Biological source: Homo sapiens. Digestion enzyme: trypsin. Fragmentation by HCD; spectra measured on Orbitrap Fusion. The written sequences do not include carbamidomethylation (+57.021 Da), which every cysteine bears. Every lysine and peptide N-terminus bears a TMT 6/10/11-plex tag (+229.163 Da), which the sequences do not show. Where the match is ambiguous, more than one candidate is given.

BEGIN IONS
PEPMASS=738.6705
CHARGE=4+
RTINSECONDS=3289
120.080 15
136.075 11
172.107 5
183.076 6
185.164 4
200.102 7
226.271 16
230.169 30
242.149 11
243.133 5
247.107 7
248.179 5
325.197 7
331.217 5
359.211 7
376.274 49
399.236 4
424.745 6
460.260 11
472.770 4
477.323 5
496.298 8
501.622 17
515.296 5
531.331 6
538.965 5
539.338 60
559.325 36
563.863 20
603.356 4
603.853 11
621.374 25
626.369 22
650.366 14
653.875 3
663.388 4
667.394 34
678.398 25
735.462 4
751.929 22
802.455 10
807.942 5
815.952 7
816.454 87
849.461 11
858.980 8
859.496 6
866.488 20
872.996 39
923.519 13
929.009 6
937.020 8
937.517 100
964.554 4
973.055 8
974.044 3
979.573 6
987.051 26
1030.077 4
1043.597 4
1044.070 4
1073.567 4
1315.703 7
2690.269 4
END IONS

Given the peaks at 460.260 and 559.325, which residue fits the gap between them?
The observed gap, 99.065, agrees with the residue mass of valine (V), 99.068.

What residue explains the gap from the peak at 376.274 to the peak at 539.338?
The gap equals 163.064 and corresponds to tyrosine (Y), which has a residue mass of 163.063.

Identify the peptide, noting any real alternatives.
ETVPIKDNFELEVLQAQYK
Posterior probability: 99%

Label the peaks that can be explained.
120.080 -> imm. F, 136.075 -> imm. Y, 172.107 -> internal-QA-CO, 200.102 -> internal-QA, 230.169 -> tag ion, 242.149 -> internal-LQ, 243.133 -> internal-EL, 331.217 -> a1, 359.211 -> b1, 376.274 -> y1, 460.260 -> b2, 531.331 -> a3, 539.338 -> y2, 559.325 -> b3, 563.863 -> b6(2+), 621.374 -> b7(2+), 650.366 -> y3-NH3, 667.394 -> y3, 678.398 -> b8(2+), 751.929 -> b9(2+), 807.942 -> b10-NH3(2+), 816.454 -> b10(2+), 849.461 -> y5-NH3, 866.488 -> y5, 872.996 -> b11(2+), 929.009 -> b12-NH3(2+), 937.517 -> b12(2+), 979.573 -> y6, 987.051 -> b13(2+), 1043.597 -> b14(2+)